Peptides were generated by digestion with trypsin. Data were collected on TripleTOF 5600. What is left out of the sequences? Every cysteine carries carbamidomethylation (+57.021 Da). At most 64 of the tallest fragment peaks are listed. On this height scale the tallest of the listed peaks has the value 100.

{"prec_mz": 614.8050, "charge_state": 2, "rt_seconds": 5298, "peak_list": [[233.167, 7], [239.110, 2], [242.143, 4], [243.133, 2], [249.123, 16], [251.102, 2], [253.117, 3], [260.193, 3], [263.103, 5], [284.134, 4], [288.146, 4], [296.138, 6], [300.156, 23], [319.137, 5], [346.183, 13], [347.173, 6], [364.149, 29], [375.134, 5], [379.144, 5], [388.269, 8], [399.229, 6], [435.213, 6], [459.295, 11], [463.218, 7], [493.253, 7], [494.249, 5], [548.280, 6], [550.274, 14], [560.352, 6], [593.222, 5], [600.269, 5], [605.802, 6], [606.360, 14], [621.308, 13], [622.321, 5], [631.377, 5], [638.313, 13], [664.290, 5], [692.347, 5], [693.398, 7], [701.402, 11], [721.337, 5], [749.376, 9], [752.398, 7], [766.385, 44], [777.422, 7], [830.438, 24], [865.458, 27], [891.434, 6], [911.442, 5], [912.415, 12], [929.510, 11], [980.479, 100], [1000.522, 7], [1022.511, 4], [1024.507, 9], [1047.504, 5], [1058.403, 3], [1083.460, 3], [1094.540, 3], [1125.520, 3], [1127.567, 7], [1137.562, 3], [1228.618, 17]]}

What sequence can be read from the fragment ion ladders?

Precursor neutral mass is 1227.595 Da (m/z 614.8050, charge state 2+).

From the C-terminus, the y series, with water plus one proton (19.018) as its origin:
y2 260.193: +241.175 = tentatively K + L/I, order unknown
y4 459.295: +199.102 = tentatively A + Q, order unknown
y5 606.360: +147.065 = F
y6 766.385: +160.025 = C(+57.02)
y7 865.458: +99.073 = V
y8 980.479: +115.021 = D
y9 1127.567: +147.088 = F
Taking the last y ion from MH+ leaves 101.04 = T

b series, N-terminal residue first, counted from a proton (1.007):
b2 249.123: +248.116 = tentatively F + T, order unknown
b3 364.149: +115.026 = D
b4 463.218: +99.069 = V

That gives TFDVCF[gap 199.102][gap 241.175]; these steps do not settle the rest.

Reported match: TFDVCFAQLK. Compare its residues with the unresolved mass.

AQ weighs 199.096, for the gap of 199.102.
LK weighs 241.179, for the gap of 241.175.
Total: 1227.596 Da calculated, 1227.595 Da from the precursor.

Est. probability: 99%
Annotated peaks:
* 249.123 = b2
* 260.193 = y2
* 263.103 = internal FD
* 347.173 = internal FAQ
* 364.149 = b3
* 375.134 = internal DVC
* 379.144 = internal CFA
* 459.295 = y4
* 463.218 = b4
* 605.802 = p-H2O²⁺
* 606.360 = y5
* 749.376 = y6-NH3
* 766.385 = y6
* 865.458 = y7
* 980.479 = y8
* 1127.567 = y9